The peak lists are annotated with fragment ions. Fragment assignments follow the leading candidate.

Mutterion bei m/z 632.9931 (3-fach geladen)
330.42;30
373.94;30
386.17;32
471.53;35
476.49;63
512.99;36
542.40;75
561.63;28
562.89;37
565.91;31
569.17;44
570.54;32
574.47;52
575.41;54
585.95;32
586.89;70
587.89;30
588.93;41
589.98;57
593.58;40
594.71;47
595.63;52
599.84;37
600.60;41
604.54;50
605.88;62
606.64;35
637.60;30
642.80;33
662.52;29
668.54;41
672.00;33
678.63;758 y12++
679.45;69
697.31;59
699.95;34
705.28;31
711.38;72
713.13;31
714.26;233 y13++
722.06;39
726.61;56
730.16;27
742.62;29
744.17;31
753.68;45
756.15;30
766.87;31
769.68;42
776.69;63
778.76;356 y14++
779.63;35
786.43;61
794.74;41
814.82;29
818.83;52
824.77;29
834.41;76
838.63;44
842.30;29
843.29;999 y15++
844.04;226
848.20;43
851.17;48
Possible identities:
* VIEEAPSPALSDDLRER [probable]
Mods: none | Chemical formula: C80H133N23O30 | Theoretical neutral mass: 1895.9589 Da | Cleavages seen: 4 of 16 | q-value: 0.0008 | Measured neutral mass: 1895.957 Da

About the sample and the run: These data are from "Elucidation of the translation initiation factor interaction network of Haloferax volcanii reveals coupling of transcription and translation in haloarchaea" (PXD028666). The sample originates from Haloferax volcanii. The study maps the protein-protein interaction network of archaeal translation initiation factors and RNA polymerase subunits in Haloferax volcanii. N-terminally His6-tagged baits were overproduced in deletion or wild-type strains, affinity isolated under high salt, and co-isolated proteins identified by LC-MS/MS, with DHFR-overproducing and empty-vector strains as negative controls, in three biological replicates. The sample: material: cytoplasmic extract, nickel affinity eluate; extract: His6-tag co-affinity isolation, tryptic digest. Proteins were cut into peptides with trypsin. Acquisition details: instrument LTQ Orbitrap Velos, fragmentation CID. Fragments were measured at unit resolution, so match them within 0.5 m/z.